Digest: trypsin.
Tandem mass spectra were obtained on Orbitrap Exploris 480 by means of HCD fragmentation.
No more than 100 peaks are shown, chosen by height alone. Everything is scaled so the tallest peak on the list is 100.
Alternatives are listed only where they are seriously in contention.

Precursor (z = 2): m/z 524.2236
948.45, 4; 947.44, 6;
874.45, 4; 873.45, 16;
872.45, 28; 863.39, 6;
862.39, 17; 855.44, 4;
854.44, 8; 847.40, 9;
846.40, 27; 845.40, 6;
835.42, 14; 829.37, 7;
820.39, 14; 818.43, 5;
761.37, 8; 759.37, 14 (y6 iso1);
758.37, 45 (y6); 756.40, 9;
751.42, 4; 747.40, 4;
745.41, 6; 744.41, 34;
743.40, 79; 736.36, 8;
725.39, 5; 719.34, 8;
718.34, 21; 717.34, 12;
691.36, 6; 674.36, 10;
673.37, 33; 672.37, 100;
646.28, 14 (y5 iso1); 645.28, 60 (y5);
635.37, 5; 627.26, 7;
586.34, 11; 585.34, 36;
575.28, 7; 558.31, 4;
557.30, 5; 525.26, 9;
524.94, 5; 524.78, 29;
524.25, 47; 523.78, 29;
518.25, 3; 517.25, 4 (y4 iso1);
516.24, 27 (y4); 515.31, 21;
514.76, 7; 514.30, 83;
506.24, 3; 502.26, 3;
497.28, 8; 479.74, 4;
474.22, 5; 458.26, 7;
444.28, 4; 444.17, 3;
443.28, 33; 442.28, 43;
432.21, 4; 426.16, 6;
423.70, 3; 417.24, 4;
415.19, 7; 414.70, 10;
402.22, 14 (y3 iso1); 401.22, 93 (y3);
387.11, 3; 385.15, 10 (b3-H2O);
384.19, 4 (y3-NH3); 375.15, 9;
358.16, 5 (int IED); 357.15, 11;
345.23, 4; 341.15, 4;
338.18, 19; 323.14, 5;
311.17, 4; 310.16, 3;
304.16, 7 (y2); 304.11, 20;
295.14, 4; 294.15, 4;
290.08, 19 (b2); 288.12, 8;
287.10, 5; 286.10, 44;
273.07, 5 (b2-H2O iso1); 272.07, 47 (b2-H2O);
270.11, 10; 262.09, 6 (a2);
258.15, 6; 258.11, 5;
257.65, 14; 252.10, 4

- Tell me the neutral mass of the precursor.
  Applying (m/z − 1.00728) × 2 yields 1046.433 Da.

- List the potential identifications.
  EC[Carbamidomethyl]IEDPER
Certainty: very high, 99%
Could also be: none found

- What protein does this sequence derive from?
  Dihydrolipoyllysine-residue succinyltransferase component of 2-oxoglutarate dehydrogenase complex (BHS09_30195, A0AAE6G5D2), residues 385 to 392 (other genes whose proteins hold it: 1).

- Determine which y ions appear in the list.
  y2, y3, y4, y5 and y6.

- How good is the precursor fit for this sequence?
  From the calculated m/z, 524.2242, an error of -1.2 ppm follows.

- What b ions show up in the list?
  b2.